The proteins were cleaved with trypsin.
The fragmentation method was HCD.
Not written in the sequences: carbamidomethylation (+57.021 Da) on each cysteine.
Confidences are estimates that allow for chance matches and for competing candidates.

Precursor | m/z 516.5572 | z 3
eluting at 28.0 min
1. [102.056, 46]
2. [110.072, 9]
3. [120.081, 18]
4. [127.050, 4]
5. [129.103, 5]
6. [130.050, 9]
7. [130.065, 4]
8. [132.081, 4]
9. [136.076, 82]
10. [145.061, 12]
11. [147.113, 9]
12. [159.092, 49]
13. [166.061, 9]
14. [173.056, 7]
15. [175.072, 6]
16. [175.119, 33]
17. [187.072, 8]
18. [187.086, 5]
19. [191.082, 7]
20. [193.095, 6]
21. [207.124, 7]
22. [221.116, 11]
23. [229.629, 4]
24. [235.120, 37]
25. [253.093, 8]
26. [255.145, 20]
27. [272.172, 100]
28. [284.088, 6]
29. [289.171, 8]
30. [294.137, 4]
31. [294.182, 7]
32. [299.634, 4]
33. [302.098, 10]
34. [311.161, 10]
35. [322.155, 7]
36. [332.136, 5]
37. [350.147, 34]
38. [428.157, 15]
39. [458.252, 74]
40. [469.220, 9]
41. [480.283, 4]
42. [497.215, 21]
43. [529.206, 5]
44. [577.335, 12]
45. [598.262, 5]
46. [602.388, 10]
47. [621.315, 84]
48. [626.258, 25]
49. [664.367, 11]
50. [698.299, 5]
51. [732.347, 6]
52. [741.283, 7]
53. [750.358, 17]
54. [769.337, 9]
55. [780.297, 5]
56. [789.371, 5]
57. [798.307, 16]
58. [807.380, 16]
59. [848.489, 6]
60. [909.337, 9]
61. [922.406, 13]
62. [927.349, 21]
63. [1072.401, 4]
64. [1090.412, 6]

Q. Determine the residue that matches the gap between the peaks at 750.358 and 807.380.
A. It works out to 57.022, which fits glycine (G) (residue mass 57.021).

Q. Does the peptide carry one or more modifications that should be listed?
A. The answer is yes: deamidation on N6.

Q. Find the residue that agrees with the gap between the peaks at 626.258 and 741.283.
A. A residue mass of 115.027, that of asparagine (N) with deamidation, matches the observed gap of 115.025.

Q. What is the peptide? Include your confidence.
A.
1. PHDFEN[Deamidated]GEYWPR (confident, 99%)

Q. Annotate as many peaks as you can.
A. 102.056 imm. E, 110.072 imm. H, 120.081 imm. F, 136.076 imm. Y, 145.061 int. N[Deamidated]G-CO, 159.092 imm. W, 173.056 int. N[Deamidated]G, 175.119 y1, 187.072 int. GE, 207.124 a2, 221.116 y3-NH3++, 229.629 y3++, 235.120 b2, 253.093 int. HD, 255.145 y2-NH3, 272.172 y2, 284.088 int. EN[Deamidated]G-H2O, 302.098 int. EN[Deamidated]G, 311.161 y4++, 322.155 a3, 332.136 b3-H2O, 350.147 b3, 458.252 y3, 469.220 a4, 497.215 b4, 529.206 int. HDFE, 598.262 a5, 621.315 y4, 626.258 b5, 732.347 y5-H2O, 741.283 b6, 750.358 y5, 780.297 b7-H2O, 789.371 y6-H2O, 798.307 b7, 807.380 y6, 909.337 b8-H2O, 922.406 y7, 927.349 b8, 1072.401 b9-H2O, 1090.412 b9

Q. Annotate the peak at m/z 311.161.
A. mz=311.161; ion=y4++; description=the last 4 residues (YWPR), charge 2+